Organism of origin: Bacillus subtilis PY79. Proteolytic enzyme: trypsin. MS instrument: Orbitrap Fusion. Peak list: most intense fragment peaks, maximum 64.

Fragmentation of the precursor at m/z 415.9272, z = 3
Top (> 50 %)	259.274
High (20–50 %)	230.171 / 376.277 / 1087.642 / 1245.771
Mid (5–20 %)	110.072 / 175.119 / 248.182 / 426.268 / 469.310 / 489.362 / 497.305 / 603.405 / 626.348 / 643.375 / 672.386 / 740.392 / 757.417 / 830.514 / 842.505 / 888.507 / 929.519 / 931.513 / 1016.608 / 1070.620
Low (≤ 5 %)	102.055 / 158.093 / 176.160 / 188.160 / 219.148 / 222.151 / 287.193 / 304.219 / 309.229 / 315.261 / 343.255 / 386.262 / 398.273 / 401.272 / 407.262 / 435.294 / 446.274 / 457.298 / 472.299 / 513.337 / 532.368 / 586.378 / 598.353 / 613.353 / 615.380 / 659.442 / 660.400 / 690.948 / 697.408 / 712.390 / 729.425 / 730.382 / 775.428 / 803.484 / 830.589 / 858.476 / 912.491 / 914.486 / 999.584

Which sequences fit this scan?
(+229.16)-GRAENLK(+229.16) (very strong)

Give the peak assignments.
376.277 [y1], 1245.771 [p], 230.171 [intact tag], 497.305 [b3-NH3], 626.348 [b4-NH3], 426.268 [b2-NH3], 740.392 [b5-NH3], 489.362 [y2], 757.417 [b5], 643.375 [b4], 603.405 [y3], 615.380 [a4], 729.425 [a5], 586.378 [y3-NH3], 222.151 [b2(2+)], 102.055 [immonium E], 287.193 [b1], 803.484 [y5]

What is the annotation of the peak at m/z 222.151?
That's b2(2+) at m/z 222.151, in other words the first 2 residues (GR), charge 2+.

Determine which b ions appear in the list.
b1, b2, b4 and b5.

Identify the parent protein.
Intracellular proteinase inhibitor (ipi, P39804), residues 102 to 108.